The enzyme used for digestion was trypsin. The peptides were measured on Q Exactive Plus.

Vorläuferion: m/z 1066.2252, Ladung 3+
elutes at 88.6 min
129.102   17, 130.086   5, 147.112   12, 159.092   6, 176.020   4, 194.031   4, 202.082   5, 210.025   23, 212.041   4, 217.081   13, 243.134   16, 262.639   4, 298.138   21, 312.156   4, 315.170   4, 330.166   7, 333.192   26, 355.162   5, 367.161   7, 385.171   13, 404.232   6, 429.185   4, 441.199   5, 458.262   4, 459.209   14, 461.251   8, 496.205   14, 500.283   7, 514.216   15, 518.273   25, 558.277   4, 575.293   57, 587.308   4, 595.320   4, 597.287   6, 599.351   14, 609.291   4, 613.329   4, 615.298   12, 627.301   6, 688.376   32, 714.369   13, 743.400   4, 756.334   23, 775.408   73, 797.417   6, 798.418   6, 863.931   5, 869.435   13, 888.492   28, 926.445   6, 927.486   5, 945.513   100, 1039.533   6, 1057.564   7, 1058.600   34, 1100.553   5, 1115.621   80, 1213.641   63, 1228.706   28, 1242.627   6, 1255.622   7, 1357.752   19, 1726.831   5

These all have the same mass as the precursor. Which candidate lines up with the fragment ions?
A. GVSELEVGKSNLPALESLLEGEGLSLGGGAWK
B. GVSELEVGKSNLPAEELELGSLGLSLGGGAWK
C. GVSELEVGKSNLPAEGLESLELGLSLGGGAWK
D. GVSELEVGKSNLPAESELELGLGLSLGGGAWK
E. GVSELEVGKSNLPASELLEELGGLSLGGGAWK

D, peptide GVSELEVGKSNLPAESELELGLGLSLGGGAWK.

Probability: 99%
Fragment annotation: y1 at 147.112, y2 at 333.192, y3 at 404.232, y4 at 461.251, y5 at 518.273, y6 at 575.293, y7 at 688.376, y8 at 775.408, y9 at 888.492, y10 at 945.513, y11 at 1058.600, y12 at 1115.621, y13 at 1228.706, y14 at 1357.752, b6 at 615.298, b7 at 714.369, b11 at 1100.553, b12 at 1213.641, b17 at 1726.831, b17++ at 863.931, y1-NH3 at 130.086, b4-H2O at 355.162, b6-H2O at 597.287, a2 at 129.102, int. SN at 202.082, int. SE at 217.081, int. EL at 243.134, int. PAE at 298.138, int. SEL-H2O at 312.156, int. SEL at 330.166, int. PAES at 385.171, int. SELE at 459.209, int. PAESE at 514.216, int. PAESEL at 627.301, imm. W at 159.092